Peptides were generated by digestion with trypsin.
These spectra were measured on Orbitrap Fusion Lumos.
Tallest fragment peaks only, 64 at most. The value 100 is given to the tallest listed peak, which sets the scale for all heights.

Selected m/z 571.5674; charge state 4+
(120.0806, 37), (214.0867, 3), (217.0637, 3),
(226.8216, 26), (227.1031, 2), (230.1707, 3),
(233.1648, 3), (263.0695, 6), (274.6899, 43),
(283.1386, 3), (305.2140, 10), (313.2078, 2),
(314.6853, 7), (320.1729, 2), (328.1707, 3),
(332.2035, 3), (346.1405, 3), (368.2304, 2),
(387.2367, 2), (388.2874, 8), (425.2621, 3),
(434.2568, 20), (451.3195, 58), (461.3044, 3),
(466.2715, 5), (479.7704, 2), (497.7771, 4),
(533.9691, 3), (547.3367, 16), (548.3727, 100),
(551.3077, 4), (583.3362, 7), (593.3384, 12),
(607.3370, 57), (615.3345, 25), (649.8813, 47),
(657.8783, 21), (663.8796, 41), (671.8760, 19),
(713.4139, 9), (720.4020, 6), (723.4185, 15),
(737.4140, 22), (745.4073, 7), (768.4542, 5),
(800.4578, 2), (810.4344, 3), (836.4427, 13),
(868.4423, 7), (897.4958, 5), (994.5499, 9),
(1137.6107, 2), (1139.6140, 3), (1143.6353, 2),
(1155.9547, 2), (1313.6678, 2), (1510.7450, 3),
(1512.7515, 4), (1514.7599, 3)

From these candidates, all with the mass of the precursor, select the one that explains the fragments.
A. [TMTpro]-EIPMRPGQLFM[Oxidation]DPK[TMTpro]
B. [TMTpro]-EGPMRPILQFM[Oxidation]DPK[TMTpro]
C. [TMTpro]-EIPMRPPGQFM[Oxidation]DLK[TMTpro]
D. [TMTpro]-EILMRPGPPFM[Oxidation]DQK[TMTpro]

The peptide is [TMTpro]-EIPMRPGQLFM[Oxidation]DPK[TMTpro] (A). Count of matched b and y ions: 12 for A, 9 for B, 5 for C and 3 for D.

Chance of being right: 0.99
Explained peaks:
451.3195: y1
548.3727: y2
274.6899: y2²⁺
332.2035: y3²⁺
810.4344: y4
434.2568: b1
547.3367: b2
466.2715: b5²⁺
607.3370: b8²⁺
663.8796: b9²⁺
737.4140: b10²⁺
868.4423: b12²⁺
263.0695: M[Oxidation]D internal
283.1386: PGQ internal
120.0806: F immonium
305.2140: tag ion